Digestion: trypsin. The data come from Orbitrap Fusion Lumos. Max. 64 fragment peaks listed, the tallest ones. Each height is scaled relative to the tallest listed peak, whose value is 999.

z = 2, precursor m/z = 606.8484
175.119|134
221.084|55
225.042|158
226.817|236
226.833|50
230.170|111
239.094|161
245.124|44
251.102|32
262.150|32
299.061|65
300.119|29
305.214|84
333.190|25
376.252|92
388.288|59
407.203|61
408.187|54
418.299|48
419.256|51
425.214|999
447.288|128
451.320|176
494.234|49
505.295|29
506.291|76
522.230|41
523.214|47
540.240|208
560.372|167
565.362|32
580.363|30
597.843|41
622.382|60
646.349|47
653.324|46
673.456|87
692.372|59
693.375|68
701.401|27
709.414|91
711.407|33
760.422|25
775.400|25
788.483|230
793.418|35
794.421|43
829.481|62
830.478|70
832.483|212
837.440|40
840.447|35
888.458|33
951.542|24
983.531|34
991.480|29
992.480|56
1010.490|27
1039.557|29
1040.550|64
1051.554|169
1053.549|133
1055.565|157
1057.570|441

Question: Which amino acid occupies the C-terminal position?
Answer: Arginine (R)

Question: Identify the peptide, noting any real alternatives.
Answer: [TMTpro]-AAILN[Deamidated]YSR (confidence 99%)

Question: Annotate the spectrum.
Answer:
175.119 y1
245.124 y2-NH3
251.102 int. YS
262.150 y2
305.214 cleaved tag
376.252 b1
407.203 y3-H2O
408.187 y3-NH3
425.214 y3
447.288 b2
522.230 y4-H2O
523.214 y4-NH3
540.240 y4
560.372 b3
597.843 precursor-H2O++
653.324 y5
673.456 b4
788.483 b5
837.440 y7
951.542 b6

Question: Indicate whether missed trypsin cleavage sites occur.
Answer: Missed sites: 0.

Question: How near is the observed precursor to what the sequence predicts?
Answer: The calculated m/z equals 606.8490; accordingly, the error equals -1.0 ppm.